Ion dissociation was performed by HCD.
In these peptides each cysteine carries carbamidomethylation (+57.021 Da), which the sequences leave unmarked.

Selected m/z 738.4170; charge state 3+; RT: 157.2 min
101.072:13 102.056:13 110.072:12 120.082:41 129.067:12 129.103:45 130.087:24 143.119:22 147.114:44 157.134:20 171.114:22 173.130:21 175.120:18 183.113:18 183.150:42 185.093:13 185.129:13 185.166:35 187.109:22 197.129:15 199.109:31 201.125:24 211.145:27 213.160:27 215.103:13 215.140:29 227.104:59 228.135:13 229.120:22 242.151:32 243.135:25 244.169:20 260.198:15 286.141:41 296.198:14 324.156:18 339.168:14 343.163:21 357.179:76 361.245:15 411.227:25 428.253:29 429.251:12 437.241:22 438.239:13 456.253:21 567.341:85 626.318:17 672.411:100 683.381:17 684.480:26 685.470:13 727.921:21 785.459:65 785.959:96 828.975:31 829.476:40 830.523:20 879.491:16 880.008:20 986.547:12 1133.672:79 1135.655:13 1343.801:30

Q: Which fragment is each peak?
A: 101.072 is a2 | 102.056 is imm(E) | 110.072 is imm(H) | 129.067 is b2 | 129.103 is y1-H2O | 130.087 is y1-NH3 | 143.119 is GL-CO internal | 147.114 is y1 | 171.114 is GL internal | 173.130 is VT-CO internal | 183.113 is VT-H2O internal | 183.150 is PL-CO internal | 185.093 is SP internal | 187.109 is DV-CO internal | 197.129 is LT-H2O internal | 199.109 is PT internal | 201.125 is VT internal | 211.145 is PL internal | 215.103 is DV internal | 215.140 is LT internal | 227.104 is PE internal | 229.120 is LD internal | 242.151 is b3 | 260.198 is y2 | 286.141 is GLD internal | 324.156 is PEP internal | 339.168 is b4-H2O | 357.179 is b4 | 361.245 is y3 | 428.253 is a5 | 437.241 is PEPL internal | 438.239 is b5-H2O | 456.253 is b5 | 567.341 is y10^2 | 626.318 is b7-H2O | 672.411 is y12^2 | 727.921 is y13-H2O^2 | 785.459 is y14^2 | 785.959 is y14^2+i | 828.975 is y15^2 | 829.476 is y15^2+i | 879.491 is y16^2 | 986.547 is y18^2 | 1133.672 is y10 | 1343.801 is y12

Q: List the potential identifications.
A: AGLDVTSPEPLPTNHPLLTLK, very high, 99%

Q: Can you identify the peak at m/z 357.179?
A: m/z 357.179 is labelled b4, which refers to the first 4 residues (AGLD), charge 1+.